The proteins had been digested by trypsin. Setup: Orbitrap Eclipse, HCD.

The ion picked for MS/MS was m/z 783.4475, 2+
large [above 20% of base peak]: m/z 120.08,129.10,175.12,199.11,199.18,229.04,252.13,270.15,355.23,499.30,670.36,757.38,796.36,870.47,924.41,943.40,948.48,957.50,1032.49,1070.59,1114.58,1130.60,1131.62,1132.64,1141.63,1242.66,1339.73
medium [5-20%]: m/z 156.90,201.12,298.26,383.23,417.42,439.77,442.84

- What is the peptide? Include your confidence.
  LLPTALSLEEPNIR, 0.99

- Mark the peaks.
  175.12 [y1], 199.18 [a2], 252.13 [int PTA-H2O], 270.15 [int PTA], 383.23 [int LPTA], 499.30 [y4], 670.36 [y12^2], 757.38 [y6], 870.47 [y7], 957.50 [y8], 1070.59 [y9], 1141.63 [y10], 1242.66 [y11], 1339.73 [y12]

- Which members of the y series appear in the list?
  y1, y4, y6, y7, y8, y9, y10, y11 and y12.

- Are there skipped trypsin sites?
  There are none.

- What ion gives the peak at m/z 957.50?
  m/z 957.50 is labelled y8, which refers to the last 8 residues (SLEEPNIR), charge 1+.

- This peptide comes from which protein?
  Calmodulin-binding transcription activator 1 (CAMTA1, Q9Y6Y1), residues 1260 to 1273.